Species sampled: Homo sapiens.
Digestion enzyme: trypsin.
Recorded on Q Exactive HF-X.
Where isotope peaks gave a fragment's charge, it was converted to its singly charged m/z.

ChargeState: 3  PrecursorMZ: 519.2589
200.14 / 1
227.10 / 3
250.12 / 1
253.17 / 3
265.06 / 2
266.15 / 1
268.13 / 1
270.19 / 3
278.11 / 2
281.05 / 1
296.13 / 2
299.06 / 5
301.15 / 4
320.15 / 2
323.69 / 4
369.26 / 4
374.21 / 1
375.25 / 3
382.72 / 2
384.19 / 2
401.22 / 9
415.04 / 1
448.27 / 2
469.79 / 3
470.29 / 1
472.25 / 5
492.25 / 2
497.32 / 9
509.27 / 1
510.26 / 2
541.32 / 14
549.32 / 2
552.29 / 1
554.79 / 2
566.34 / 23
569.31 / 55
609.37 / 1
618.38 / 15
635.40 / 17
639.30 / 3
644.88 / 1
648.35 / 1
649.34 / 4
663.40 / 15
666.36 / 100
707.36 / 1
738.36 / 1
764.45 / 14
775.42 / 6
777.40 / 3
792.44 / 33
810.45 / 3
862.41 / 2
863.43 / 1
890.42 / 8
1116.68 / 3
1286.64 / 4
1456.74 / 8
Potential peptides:
#1 LRVQS[Phospho]PEPPAPER | 99%
Modified residues: phosphorylation on S5; Molecular formula: C64H107N20O23P; Precursor mass error: -0.4 ppm; From protein: Protein scribble homolog (SCRIB, Q14160)
Ions assigned: y6 = 666.36, y5 = 569.31, b7-H3PO4 = 792.44, b5-H3PO4 = 566.34, b6-H3PO4 = 663.40, b4 = 497.32, y3 = 401.22, b7 = 890.42, y4 = 472.25, b3 = 369.26, y6-NH3 = 649.34, internal PE = 227.10, b2 = 270.19, y7-H2O = 777.40, b2-NH3 = 253.17, y3-NH3 = 384.19, internal PEPPA = 492.25, internal S[Phospho]P = 265.06, y6-H2O = 648.35, internal PPA = 266.15